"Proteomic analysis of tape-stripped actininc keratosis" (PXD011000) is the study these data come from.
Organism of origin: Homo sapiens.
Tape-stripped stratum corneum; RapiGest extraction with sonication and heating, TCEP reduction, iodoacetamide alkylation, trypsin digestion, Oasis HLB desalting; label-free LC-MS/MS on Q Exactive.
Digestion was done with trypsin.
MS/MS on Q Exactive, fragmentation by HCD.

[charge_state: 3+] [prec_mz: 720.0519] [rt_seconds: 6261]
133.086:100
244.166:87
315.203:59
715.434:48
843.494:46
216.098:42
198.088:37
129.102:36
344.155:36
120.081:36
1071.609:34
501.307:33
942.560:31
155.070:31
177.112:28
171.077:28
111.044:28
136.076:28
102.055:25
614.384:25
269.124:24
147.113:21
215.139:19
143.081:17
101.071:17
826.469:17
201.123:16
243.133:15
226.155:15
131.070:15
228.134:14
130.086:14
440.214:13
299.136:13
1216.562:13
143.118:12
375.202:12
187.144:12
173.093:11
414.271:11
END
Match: [+57.0215]-GTAGLSQNSTLEVQTLSVAPK, leaning
Peak assignments:
- 101.071: Q immonium
- 102.055: E immonium
- 129.102: y1-H2O
- 130.086: y1-NH3
- 147.113: y1
- 173.093: internal-TA
- 187.144: internal-TL-CO
- 198.088: b2-H2O
- 201.123: internal-LS
- 215.139: internal-TL
- 216.098: b2
- 226.155: y2-H2O
- 228.134: internal-VQ
- 243.133: internal-LE
- 244.166: y2
- 269.124: b3-H2O
- 315.203: y3
- 344.155: b4
- 414.271: y4
- 501.307: y5
- 614.384: y6
- 715.434: y7
- 826.469: y8-NH3
- 843.494: y8
- 942.560: y9
- 1071.609: y10